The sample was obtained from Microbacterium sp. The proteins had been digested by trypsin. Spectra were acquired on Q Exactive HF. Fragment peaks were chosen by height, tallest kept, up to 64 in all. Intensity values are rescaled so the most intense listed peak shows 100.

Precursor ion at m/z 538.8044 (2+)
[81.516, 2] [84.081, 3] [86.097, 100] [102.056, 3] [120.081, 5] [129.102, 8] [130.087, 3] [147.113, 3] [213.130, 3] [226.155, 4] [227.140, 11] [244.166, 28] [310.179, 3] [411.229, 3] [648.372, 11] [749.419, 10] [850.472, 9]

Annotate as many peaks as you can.
84.081 K-17 immonium; 86.097 L/I immonium; 120.081 F immonium; 129.102 y1-18; 130.087 y1-17; 147.113 y1; 226.155 y2-18; 227.140 b2; 244.166 y2; 310.179 b3-18; 411.229 b4-18; 648.372 y6; 749.419 y7; 850.472 y8

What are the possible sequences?
(+42.01)-ALTTGFSLPK
Chance of being right: 99%

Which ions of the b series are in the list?
b2.

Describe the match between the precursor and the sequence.
The error is +2.7 ppm relative to the theoretical m/z of 538.8030.

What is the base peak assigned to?
The ion L/I immonium accounts for m/z 86.097: the immonium ion of leucine or isoleucine.

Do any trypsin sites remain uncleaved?
None present.